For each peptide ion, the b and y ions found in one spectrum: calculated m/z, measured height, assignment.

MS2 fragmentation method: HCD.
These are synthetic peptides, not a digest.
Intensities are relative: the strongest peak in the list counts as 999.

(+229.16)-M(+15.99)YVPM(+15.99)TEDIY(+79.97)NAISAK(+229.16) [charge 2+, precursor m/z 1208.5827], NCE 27
376.276   190 "y1"
377.206   110 "b1"
447.313   70 "y2"
534.345   270 "y3"
540.269   150 "b2"
639.337   999 "b3"
647.429   60 "y4"
718.466   30 "y5"
832.509   40 "y6"
883.426   30 "b5"
889.418   70 "y13++"
984.473   20 "b6"
1075.539   50 "y7"
1113.516   30 "b7"
1188.623   110 "y8"
1228.543   70 "b8"
1303.650   60 "y9"
1341.627   20 "b9"
1432.692   20 "y10"
1533.740   20 "y11"
1777.828   320 "y13"
1876.896   20 "y14"
1882.821   20 "b13"

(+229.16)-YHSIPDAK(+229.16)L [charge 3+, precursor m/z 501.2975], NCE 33
132.102   10 "y1"
265.650   280 "b2++"
309.166   639 "b3++"
365.708   70 "b4++"
386.742   999 "y5++"
393.234   100 "b1"
443.284   30 "y6++"
471.748   30 "b6++"
489.360   190 "y2"
530.292   250 "b2"
560.397   440 "y3"
617.324   649 "b3"
675.424   340 "y4"
730.409   280 "b4"
772.477   809 "y5"

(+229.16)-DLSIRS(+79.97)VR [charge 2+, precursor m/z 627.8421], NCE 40
175.119   999 "y1"
274.187   240 "y2"
345.197   519 "b1"
407.753   300 "b5++"
458.281   130 "b2"
545.313   300 "b3"
658.397   140 "b4"
814.498   70 "b5"

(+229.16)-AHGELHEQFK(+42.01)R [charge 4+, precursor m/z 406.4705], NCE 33
175.119   579 "y1"
219.637   819 "b2++"
246.650   80 "y3++"
248.147   210 "b3++"
292.163   290 "b6+++"
301.207   729 "b1"
312.669   849 "b4++"
335.177   150 "b7+++"
345.224   480 "y2"
369.211   380 "b5++"
377.863   170 "b8+++"
437.740   490 "b6++"
441.558   70 "y10+++"
443.730   480 "y6++"
492.293   999 "y3"
495.288   100 "b3"
500.272   170 "y7++"
502.262   310 "b7++"
564.793   50 "y8++"
566.291   210 "b8++"
593.304   360 "y9++"
620.352   759 "y4"
624.330   739 "b4"
639.825   40 "b9++"
737.414   919 "b5"
749.394   569 "y5"
886.453   150 "y6"